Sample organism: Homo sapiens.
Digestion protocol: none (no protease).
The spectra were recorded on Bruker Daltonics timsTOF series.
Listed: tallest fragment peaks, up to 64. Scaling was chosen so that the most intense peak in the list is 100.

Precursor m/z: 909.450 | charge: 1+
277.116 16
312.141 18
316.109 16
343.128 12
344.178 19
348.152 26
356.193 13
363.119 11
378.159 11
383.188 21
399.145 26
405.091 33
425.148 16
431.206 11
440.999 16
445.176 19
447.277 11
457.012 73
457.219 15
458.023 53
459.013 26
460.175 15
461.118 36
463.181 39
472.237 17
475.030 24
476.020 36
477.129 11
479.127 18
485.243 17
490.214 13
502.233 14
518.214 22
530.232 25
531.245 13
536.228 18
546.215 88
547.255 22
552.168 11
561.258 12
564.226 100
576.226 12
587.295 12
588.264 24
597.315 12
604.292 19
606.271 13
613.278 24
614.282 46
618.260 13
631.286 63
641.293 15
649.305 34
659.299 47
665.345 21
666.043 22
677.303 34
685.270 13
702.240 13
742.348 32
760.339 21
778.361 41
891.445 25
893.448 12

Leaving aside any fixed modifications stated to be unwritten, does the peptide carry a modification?
No, there is none to report.

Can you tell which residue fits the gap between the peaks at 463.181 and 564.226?
The step is 101.045; threonine (T) has residue mass 101.048 and matches it.

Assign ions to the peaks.
y4	447.277
b2	277.116
b3	348.152
b4	463.181
b5	564.226
b6	677.303
b7	778.361
b5-H2O	546.215
b6-H2O	659.299
b7-H2O	760.339
a5	536.228
a6	649.305
parent-H2O	891.445
EAD internal	316.109
DTIT internal	431.206

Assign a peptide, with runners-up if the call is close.
1. FEADTITL - 95%

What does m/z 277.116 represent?
Ion b2 is the peak at m/z 277.116: the first 2 residues (FE), charge 1+.

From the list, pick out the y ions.
y4.

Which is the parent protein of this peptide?
Nuclear receptor coactivator 4 (NCOA4, Q13772), residues 140 to 147.

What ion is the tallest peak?
m/z 564.226 is labelled b5, which refers to the first 5 residues (FEADT), charge 1+.